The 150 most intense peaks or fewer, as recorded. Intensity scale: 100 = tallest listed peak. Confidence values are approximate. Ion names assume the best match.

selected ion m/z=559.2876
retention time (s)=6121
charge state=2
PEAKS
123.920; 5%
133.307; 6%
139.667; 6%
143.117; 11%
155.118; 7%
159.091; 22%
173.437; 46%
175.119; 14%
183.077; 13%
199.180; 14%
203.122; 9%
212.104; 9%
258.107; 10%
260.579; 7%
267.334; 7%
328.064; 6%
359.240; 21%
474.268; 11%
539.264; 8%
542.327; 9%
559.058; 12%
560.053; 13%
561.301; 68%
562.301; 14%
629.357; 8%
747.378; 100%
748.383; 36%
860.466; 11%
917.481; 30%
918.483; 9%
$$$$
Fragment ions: y1 +R = 175.119 | y3 +AL = 359.240 | y4 +D = 474.268 | y5 +S = 561.301 | y6 +W = 747.378 | y7 +L = 860.466 | y8 +G = 917.481 | b3 +EAG = 258.107 | b2-18 = 183.077 | b5-18 = 539.264 | imm(W) = 159.091 | y5+i = 562.301 | y6+i = 748.383 | y8+i = 918.483
Interpretation: EAGLWSDALR - near certain
Modified residues: none
Formula: C49H76N14O16
Calculated mass: 1116.5564 Da
Precursor error: +3.8 ppm
Intensity explained: 68%
Protein's organism: Mus musculus
Stretches of unproven order: E1-A2, A8-L9

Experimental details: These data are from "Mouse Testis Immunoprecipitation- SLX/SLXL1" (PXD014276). Sample from Mus musculus. Testis lysate IP with SLX/SLXL1 antibody on protein A Dynabeads, on-bead trypsin digestion, C18 desalting, nano LC (C18 50 cm, 180 min gradient), Orbitrap Fusion, data-dependent CID. Sample details: material: testis lysate; treatment: SLX/SLXL1 antibody immunoprecipitation. Peptides were produced with trypsin as the protease. Note that fragmentation was by HCD.